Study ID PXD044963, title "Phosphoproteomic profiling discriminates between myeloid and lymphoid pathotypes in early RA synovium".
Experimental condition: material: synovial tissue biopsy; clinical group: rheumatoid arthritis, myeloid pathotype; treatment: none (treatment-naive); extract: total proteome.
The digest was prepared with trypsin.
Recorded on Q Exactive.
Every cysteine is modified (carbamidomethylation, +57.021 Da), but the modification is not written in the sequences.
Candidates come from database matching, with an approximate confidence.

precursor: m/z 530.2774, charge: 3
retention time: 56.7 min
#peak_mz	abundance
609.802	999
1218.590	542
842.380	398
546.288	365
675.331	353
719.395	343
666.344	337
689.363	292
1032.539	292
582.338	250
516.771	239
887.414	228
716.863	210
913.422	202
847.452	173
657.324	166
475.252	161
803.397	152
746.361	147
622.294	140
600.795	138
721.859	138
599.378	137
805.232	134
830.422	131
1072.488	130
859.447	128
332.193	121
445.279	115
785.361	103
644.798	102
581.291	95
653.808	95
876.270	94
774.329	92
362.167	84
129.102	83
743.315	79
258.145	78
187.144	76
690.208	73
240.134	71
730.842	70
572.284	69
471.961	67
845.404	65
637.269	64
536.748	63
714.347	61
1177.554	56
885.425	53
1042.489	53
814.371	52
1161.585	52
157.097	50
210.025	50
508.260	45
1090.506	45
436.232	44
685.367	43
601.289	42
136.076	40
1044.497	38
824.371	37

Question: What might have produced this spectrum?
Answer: (carb)-LTIGEGQQHHLGGAK - 85%

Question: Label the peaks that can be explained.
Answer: 332.193 (y4), 445.279 (y5), 582.338 (y6), 719.395 (y7), 847.452 (y8), 1032.539 (y10), 516.771 (y10++), 1161.585 (y11), 581.291 (y11++), 1218.590 (y12), 609.802 (y12++), 666.344 (y13++), 716.863 (y14++), 157.097 (b1), 258.145 (b2), 721.859 (b14++), 830.422 (y8-NH3), 508.260 (y10-NH3++), 572.284 (y11-H2O++), 600.795 (y12-H2O++), 601.289 (y12-NH3++), 240.134 (b2-H2O), 129.102 (a1)

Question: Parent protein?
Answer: Fibrinogen gamma chain (FGG, P02679), residues 418 to 432.